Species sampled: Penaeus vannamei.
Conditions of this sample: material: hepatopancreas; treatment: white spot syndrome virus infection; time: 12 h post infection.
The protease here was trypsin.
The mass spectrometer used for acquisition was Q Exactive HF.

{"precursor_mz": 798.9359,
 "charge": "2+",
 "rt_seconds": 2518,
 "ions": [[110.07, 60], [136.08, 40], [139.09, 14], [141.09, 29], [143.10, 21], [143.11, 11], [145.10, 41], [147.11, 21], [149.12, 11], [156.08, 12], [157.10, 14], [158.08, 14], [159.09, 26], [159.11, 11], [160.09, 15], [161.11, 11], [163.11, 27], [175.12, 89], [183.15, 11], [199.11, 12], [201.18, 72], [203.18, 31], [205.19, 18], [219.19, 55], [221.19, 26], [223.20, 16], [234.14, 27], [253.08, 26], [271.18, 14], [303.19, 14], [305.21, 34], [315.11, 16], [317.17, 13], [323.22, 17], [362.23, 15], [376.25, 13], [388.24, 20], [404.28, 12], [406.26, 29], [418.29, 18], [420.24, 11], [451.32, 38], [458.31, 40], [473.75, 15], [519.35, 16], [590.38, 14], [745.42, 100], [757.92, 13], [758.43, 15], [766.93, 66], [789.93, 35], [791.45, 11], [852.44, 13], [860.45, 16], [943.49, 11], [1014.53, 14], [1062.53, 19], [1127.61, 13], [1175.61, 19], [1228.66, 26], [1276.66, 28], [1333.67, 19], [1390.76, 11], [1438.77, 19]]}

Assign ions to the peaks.
175.12 -> y1 +R; 458.31 -> y4 +GLI; 745.42 -> y7 +GTE; 860.45 -> y8 +D; 406.26 -> b1 +(itraq8)-T; 519.35 -> b2 +I; 590.38 -> b3 +A; 852.44 -> b5 +M(ox)D; 271.18 -> y2-NH3; 943.49 -> y9-CH4SO; 1014.53 -> y10-CH4SO; 1127.61 -> y11-CH4SO; 766.93 -> precursor-CH4SO²⁺; 789.93 -> precursor-H2O²⁺

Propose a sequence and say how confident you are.
(itraq8)-TIAM(ox)DGTEGLIR (confidence 99%)

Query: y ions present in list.
y1, y4, y7 and y8.